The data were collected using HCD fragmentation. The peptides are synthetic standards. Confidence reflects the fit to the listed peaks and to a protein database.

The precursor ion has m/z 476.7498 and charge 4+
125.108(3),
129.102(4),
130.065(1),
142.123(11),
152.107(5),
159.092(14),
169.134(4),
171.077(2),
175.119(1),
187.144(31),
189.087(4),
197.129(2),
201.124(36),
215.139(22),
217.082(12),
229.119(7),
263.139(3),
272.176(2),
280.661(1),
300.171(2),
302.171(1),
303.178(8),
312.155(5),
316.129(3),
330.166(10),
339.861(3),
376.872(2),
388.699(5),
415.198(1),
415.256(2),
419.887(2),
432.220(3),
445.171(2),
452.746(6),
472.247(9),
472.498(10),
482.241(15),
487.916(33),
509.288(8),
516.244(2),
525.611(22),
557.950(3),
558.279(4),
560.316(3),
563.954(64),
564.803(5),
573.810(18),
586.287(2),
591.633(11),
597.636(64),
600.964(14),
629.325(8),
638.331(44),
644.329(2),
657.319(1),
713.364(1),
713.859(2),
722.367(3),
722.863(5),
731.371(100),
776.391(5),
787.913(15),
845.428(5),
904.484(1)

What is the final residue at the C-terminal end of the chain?
R = arginine.

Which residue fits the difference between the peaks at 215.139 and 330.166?
For a gap of 115.027, the match is aspartate (D), with residue mass 115.027.

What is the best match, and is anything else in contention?
* LTDIWEELKSEKEQR (confidence 99%)

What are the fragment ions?
159.092 is Imm-W, 175.119 is y1, 187.144 is a2, 189.087 is TD-28 internal, 197.129 is b2-18, 201.124 is DI-28 internal, 215.139 is b2, 217.082 is TD internal, 229.119 is DI internal, 272.176 is IW-28 internal, 280.661 is y4^2+, 300.171 is IW internal, 303.178 is y2, 312.155 is b3-18, 316.129 is WE internal, 330.166 is b3, 339.861 is y8^3+, 388.699 is y6^2+, 415.198 is y3-17, 432.220 is y3, 445.171 is WEE internal, 452.746 is y7^2+, 472.247 is precursor-18^4+, 472.498 is precursor-17^4+, 487.916 is y11^3+, 509.288 is y8^2+, 516.244 is TDIW internal, 525.611 is y12^3+, 560.316 is y4, 563.954 is y13^3+, 564.803 is b9^2+, 573.810 is y9^2+, 597.636 is y14^3+, 629.325 is b5, 638.331 is y10^2+, 722.367 is y11-18^2+, 722.863 is y11-17^2+, 731.371 is y11^2+, 776.391 is y6, 787.913 is y12^2+, 845.428 is y13^2+, 904.484 is y7